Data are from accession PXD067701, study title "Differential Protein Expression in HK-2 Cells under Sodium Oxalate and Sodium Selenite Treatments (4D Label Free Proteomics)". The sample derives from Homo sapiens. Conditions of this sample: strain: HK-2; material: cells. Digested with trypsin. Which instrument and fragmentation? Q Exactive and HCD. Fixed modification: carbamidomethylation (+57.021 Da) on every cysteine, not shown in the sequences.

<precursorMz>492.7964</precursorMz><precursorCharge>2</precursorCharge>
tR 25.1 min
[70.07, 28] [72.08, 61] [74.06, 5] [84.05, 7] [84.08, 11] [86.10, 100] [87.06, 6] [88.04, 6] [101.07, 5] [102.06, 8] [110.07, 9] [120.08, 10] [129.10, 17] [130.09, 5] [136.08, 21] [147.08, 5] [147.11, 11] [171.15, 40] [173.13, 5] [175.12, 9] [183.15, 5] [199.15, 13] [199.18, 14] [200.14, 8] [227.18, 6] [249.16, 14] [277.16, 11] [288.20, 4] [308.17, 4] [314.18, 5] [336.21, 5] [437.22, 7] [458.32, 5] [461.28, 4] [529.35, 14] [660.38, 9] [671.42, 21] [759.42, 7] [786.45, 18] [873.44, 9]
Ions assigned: y1 +K at 147.11, y4 +QSV at 461.28, y6 +PI at 671.42, y6^2+ at 336.21, y7 +D at 786.45, b2 +VV at 199.15, b3 +D at 314.18, y1-18 at 129.10, y1-17 at 130.09, a2 at 171.15, immonium P at 70.07, immonium V at 72.08, immonium Q-17 at 84.05, immonium K-17 at 84.08, immonium L/I at 86.10, immonium D at 88.04, immonium Q at 101.07
Interpretation: VVDPIQSVK
Probability correct: 98%
Modified residues: none
Elemental formula: C44H77N11O14
Theoretical neutral mass: 983.5651 Da
Share of listed intensity explained: 65%
Bonds covered: 4 of 8
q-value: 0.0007
Protein match: 26S proteasome non-ATPase regulatory subunit 14 (PSMD14, O00487)
Position in protein: 144-152
Measured neutral mass: 983.578 Da
Termini: one end was not made by the enzyme